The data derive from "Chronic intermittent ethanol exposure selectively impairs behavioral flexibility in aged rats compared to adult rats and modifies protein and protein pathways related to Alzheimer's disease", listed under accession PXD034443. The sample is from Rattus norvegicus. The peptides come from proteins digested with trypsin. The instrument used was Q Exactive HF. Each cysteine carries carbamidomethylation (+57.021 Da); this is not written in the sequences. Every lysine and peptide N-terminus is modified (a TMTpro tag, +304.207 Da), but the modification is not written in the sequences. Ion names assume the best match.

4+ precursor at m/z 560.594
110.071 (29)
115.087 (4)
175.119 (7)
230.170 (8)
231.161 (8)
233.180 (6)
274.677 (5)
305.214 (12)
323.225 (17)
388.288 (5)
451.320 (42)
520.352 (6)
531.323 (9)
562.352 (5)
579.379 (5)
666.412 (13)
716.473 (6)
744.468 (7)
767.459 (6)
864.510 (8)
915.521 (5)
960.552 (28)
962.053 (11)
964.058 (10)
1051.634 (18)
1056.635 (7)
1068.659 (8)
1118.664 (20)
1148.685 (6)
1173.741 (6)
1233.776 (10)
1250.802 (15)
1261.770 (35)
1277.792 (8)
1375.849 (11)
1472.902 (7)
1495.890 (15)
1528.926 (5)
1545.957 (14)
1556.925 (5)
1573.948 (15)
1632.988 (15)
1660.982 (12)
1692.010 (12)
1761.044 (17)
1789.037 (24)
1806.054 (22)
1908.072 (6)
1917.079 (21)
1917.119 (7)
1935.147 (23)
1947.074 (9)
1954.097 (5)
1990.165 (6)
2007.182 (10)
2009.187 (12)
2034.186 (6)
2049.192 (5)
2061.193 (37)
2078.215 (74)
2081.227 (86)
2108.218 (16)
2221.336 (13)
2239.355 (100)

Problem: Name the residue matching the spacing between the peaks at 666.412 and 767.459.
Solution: Gap: 101.047 | Match: threonine (T) | Residue mass: 101.048

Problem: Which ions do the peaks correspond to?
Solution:
- 451.32: y1 +K
- 579.38: y2 +Q
- 666.41: y3 +S
- 767.46: y4 +T
- 864.51: y5 +P
- 1495.89: y11
- 1692.01: y13 +PV
- 231.16: b1 2+ +R
- 274.68: b2 2+ +S
- 744.47: b4 +PV
- 1068.66: b7 +PAR
- 1375.85: b10 +PLP
- 1472.90: b11 +P
- 1573.95: b12 +T
- 1660.98: b13 +S
- 1789.04: b14 +Q
- 562.35: y2-NH3
- 1056.64: y7-H2O
- 1761.04: y14-H2O
- 531.32: b2-NH3
- 1051.63: b7-NH3
- 1148.69: b8-NH3
- 1261.77: b9-NH3
- 1556.93: b12-NH3
- 520.35: a2
- 716.47: a4
- 1545.96: a12
- 1632.99: a13
- 2239.36: precursor
- 305.21: intact tag

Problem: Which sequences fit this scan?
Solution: RSPVPARPLPPTSQK
Confidence: 0.99

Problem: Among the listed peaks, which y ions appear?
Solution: y1, y2, y3, y4, y5, y11 and y13.

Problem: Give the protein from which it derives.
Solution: LSM14A mRNA processing body assembly factor (Lsm14a, A0A0G2JUK2), residues 215 to 229; the same sequence is also encoded elsewhere (other genes: 1).

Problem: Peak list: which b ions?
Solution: b1, b2, b4, b7, b10, b11, b12, b13 and b14.

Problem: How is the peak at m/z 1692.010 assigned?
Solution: m/z 1692.010 represents y13, namely the last 13 residues (PVPARPLPPTSQK), charge 1+.